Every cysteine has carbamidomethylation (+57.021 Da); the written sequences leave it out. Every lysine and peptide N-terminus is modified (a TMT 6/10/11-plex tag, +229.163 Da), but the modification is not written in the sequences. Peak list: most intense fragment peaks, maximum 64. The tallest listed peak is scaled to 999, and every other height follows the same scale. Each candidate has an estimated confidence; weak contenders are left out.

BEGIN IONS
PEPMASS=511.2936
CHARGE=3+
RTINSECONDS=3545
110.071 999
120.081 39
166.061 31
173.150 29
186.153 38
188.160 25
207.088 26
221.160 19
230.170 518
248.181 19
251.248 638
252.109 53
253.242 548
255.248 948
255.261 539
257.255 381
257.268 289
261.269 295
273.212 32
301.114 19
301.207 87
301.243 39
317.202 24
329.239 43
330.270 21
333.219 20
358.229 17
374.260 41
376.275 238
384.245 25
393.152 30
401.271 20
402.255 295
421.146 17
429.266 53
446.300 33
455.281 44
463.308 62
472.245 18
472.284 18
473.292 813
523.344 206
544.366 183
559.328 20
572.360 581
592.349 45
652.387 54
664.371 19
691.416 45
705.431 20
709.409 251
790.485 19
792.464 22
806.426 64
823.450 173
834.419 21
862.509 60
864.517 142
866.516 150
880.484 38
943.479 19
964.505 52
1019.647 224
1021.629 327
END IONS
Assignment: ATAVHNGEFK
Confidence: high, 99%
Alternative assignments: none close
PTMs: only the fixed ones; Elemental formula: C63[13C]8H112N16[15N]2O19; Theoretical neutral mass: 1530.8560 Da; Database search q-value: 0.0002; Source protein: Thioredoxin-dependent peroxide reductase, mitochondrial (A0A3Q2GBR6); Residues: 67-76; Taxon: Cyprinodon variegatus; Order taken from the database: H5-G7
Matched peaks:
- 110.071: imm(H)
- 120.081: imm(F)
- 230.170: whole tag
- 273.212: a1
- 301.114: NGE internal
- 301.207: b1
- 374.260: a2
- 376.275: y1
- 384.245: b2-18
- 402.255: b2
- 455.281: b3-18
- 472.245: y6-17^2
- 473.292: b3
- 523.344: y2
- 544.366: a4
- 572.360: b4
- 652.387: y3
- 880.484: b7
- 943.479: y6-17

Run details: The sample was sourced from Cyprinodon variegatus. Conditions of this sample: run type: fraction series; material: liver; sex: male; TMT mix: 5 ethinyl estradiol 100 ng/L pools and 5 solvent control (DMSO) pools; time: 7 days exposure. Proteins were digested with trypsin. Measurements were performed with LTQ Orbitrap Elite as the instrument.